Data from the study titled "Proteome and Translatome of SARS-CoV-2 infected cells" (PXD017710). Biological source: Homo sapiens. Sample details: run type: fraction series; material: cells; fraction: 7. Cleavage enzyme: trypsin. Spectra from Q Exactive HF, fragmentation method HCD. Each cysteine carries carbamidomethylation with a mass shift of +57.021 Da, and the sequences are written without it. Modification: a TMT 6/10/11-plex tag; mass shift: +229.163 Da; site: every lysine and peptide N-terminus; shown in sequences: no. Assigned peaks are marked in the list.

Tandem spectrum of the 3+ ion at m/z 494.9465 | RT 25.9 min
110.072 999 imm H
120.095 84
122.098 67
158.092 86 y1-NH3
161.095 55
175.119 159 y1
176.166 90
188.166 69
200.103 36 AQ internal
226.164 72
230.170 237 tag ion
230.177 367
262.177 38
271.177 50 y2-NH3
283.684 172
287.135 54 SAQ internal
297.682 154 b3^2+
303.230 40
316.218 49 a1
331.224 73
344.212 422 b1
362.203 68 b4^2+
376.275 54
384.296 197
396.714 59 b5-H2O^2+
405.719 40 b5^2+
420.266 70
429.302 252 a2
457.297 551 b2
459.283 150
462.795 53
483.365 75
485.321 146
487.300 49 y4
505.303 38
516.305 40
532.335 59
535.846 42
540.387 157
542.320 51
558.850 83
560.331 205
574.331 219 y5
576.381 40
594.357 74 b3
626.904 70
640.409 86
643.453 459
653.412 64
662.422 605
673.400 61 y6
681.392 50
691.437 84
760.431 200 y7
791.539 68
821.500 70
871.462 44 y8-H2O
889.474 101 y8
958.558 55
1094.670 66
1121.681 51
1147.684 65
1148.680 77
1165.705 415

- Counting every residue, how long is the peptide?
  The peptide has 11 residues.

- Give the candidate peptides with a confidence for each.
  NIHESVSAQIR
P(correct): 0.99

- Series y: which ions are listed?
  y1, y4, y5, y6, y7 and y8.

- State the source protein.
  Calcium/calmodulin-dependent protein kinase type 1D (CAMK1D, Q8IU85), residues 288 to 298.